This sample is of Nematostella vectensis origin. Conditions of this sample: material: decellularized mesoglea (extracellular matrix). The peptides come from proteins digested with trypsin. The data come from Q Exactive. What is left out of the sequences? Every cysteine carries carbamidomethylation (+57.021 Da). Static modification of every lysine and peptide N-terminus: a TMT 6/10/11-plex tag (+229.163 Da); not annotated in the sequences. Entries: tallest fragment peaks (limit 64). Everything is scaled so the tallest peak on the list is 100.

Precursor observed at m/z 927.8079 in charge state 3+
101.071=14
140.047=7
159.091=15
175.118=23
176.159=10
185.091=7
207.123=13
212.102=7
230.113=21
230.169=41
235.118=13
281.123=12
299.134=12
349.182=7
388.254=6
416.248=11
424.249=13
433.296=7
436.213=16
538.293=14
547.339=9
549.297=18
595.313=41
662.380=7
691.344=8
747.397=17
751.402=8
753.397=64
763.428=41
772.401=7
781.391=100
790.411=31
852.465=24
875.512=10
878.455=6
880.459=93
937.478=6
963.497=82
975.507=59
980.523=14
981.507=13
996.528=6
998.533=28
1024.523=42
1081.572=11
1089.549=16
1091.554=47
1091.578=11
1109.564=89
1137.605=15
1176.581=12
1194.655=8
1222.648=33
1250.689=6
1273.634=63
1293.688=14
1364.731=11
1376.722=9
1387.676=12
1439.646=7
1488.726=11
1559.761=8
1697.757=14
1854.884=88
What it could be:
  GHNGWVTQIATNPSNPDTILSSSR (confidence 0.99)
Molecular formula: C116[13C]4H190N35[15N]O40
Calculated mass: 2780.4045 Da
Mass error: -0.9 ppm
Share of listed intensity explained: 73%
Bonds covered: 21 of 23
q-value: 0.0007
Protein match: Small ribosomal subunit protein RACK1 (NEMVEDRAFT_v1g167953, A7S9A5)
Location: 13-36
Observed mass: 2780.402 Da
Order not shown by the fragments: G1-H2
Peak identities:
101.071=14 [imm Q]
140.047=7 [?]
159.091=15 [imm W]
175.118=23 [y1]
176.159=10 [?]
185.091=7 [int PS]
207.123=13 [?]
212.102=7 [int NP]
230.113=21 [int TQ]
230.169=41 [whole tag]
235.118=13 [?]
281.123=12 [int NPS-H2O]
299.134=12 [int NPS]
349.182=7 [y3]
388.254=6 [?]
416.248=11 [?]
424.249=13 [b2]
433.296=7 [?]
436.213=16 [y4]
538.293=14 [b3]
547.339=9 [?]
549.297=18 [y5]
595.313=41 [b4]
662.380=7 [y6]
691.344=8 [?]
747.397=17 [?]
751.402=8 [?]
753.397=64 [a5]
763.428=41 [y7]
772.401=7 [?]
781.391=100 [b5]
790.411=31 [?]
852.465=24 [a6]
875.512=10 [?]
878.455=6 [y8]
880.459=93 [b6]
937.478=6 [?]
963.497=82 [b7-H2O]
975.507=59 [y9]
980.523=14 [?]
981.507=13 [b7]
996.528=6 [?]
998.533=28 [?]
1024.523=42 [?]
1081.572=11 [a8]
1089.549=16 [y10]
1091.554=47 [b8-H2O]
1091.578=11 [?]
1109.564=89 [b8]
1137.605=15 [?]
1176.581=12 [y11]
1194.655=8 [a9]
1222.648=33 [b9]
1250.689=6 [?]
1273.634=63 [y12]
1293.688=14 [b10]
1364.731=11 [?]
1376.722=9 [b11-H2O]
1387.676=12 [y13]
1439.646=7 [?]
1488.726=11 [y14]
1559.761=8 [y15]
1697.757=14 [?]
1854.884=88 [?]